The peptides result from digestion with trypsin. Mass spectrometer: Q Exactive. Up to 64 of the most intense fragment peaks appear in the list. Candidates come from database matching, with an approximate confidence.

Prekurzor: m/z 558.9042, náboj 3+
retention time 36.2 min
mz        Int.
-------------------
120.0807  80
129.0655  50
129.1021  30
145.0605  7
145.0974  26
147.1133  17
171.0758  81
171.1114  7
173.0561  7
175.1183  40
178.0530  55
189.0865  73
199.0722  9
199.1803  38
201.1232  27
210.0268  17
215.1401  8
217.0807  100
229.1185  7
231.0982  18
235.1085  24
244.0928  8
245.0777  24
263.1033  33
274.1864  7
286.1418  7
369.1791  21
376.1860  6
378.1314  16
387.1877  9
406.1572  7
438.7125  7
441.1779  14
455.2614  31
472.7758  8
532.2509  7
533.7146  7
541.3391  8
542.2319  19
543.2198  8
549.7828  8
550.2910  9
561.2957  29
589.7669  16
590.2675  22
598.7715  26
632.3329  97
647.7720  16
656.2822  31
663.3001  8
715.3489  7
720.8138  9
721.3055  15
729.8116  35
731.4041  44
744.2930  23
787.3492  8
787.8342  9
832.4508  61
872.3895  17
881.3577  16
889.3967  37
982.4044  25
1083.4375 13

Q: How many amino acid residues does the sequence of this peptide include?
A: The peptide is 15 residues long.

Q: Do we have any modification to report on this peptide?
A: No reportable modification.

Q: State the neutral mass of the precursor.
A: Subtract 1.00728 from the m/z and multiply the result by 3: 1673.691 Da.

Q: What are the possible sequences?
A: TDFDLTTHSNHSGQD, confident

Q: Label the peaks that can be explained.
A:
  120.0807 imm. F
  189.0865 a2
  199.0722 b2-18
  217.0807 b2
  244.0928 y2-18
  245.0777 y2-17
  263.1033 y5-18(2+)
  376.1860 FDL internal
  378.1314 DFD internal
  406.1572 y4
  441.1779 y8(2+)
  533.7146 y10-17(2+)
  542.2319 y10(2+)
  543.2198 y5
  589.7669 y11-18(2+)
  590.2675 y11-18(2+) M+1
  598.7715 y11(2+)
  647.7720 y12-17(2+)
  656.2822 y12(2+)
  720.8138 y13-18(2+)
  721.3055 y13-17(2+)
  729.8116 y13(2+)
  744.2930 y7
  881.3577 y8
  982.4044 y9
  1083.4375 y10

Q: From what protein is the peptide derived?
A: Glycine--tRNA ligase (glyQS, A0A9R0P2W5), residues 291 to 305.